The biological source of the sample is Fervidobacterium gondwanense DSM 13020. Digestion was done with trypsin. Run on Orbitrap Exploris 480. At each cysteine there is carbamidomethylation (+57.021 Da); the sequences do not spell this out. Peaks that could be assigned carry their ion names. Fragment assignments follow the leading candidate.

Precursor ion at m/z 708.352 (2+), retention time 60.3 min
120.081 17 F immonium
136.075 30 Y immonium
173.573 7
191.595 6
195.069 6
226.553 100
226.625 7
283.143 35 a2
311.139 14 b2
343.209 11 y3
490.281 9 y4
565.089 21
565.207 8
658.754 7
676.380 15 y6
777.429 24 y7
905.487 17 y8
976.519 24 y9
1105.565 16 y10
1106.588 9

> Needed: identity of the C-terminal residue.
R (arginine).

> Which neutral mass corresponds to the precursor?
1414.689 Da; that is (m/z − 1.00728) times 2.

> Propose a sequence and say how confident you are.
YFEAQTSVFPAR
Confidence in the match: very strong

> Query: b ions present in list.
b2.

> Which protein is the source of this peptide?
Endoribonuclease L-PSP (SAMN02745226_00525, A0A1M7S5Q4), residues 94 to 105.

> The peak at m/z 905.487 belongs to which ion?
The m/z 905.487 peak is y8, meaning the last 8 residues (QTSVFPAR), charge 1+.

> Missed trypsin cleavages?
Missed sites: 0.